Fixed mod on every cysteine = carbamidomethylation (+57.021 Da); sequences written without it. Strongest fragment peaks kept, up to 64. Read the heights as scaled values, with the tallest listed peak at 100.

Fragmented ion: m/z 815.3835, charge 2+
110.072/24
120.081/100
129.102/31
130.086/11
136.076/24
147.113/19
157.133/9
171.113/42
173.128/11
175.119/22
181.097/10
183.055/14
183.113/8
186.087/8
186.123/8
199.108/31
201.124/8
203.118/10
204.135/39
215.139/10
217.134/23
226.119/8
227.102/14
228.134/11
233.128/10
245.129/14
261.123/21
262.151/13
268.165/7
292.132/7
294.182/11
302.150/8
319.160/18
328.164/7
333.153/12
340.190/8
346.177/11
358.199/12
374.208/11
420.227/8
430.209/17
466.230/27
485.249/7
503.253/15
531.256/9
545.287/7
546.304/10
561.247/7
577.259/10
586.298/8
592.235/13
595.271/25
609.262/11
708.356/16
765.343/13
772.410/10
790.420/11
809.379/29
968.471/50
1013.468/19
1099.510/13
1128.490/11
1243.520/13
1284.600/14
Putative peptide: TPFGQM(ox)PFLEFDGK [high] / TPFGQMP(ox)FLEFDGK [very low]
Same sequence; the site is what is uncertain.
Mods: oxidation on M6 | Monoisotopic mass: 1628.7545 Da | Precursor error: -1.2 ppm | Intensity explained: 46% | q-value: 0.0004 | Order not shown by the fragments: T1-P2, G4-Q5, M6-F8
Peaks accounted for, taking the likeliest candidate:
* 147.11 = y1
* 204.14 = y2
* 319.16 = y3
* 466.23 = y4
* 595.27 = y5
* 708.36 = y6
* 1099.51 = y9
* 1284.60 = y11
* 199.11 = b2
* 346.18 = b3
* 531.26 = b5
* 129.10 = y1-H2O
* 130.09 = y1-NH3
* 186.12 = y2-H2O
* 577.26 = y5-H2O
* 181.10 = b2-H2O
* 328.16 = b3-H2O
* 171.11 = a2
* 302.15 = internal-PFG
* 333.15 = internal-FGQ
* 430.21 = internal-PFGQ
* 120.08 = immonium F

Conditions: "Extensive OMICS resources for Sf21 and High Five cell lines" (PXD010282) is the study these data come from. Organisms in this study: Spodoptera frugiperda and Trichoplusia ni. Sample details: strain: Sf21; material: cells; extract: tryptic peptides, high pH reversed-phase prefractionated; method: MaxQuant Andromeda peak list, HCD FTMS. Proteolytic enzyme: trypsin. Fragment m/z values are singly charged equivalents where a charge could be assigned, and as recorded otherwise.